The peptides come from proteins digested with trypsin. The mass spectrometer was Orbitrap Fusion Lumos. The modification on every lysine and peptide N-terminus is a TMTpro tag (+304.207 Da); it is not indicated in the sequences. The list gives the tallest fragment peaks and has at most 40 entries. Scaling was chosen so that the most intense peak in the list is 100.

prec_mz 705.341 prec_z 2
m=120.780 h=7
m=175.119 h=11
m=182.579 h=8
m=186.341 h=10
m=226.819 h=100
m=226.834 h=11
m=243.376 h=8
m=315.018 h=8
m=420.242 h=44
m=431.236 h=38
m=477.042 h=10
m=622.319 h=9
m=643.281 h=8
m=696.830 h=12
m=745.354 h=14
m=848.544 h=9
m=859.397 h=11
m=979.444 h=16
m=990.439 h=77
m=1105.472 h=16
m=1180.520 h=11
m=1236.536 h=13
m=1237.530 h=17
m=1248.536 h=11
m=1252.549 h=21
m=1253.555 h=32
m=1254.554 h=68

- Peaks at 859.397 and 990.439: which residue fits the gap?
  The peaks are 131.042 apart, matching methionine (M) with residue mass 131.040.

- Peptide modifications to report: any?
  Yes, report deamidation on N1.

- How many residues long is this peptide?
  It contains 9 residues.

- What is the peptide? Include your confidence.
  N(deam)MAQNDQQR
Estimated probability: 99%

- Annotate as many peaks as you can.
  175.119 y1+
420.242 b1+
431.236 y3+
622.319 b3+
643.281 y5-NH3+
696.830 precursor-NH3++
859.397 y7+
979.444 b6+
990.439 y8+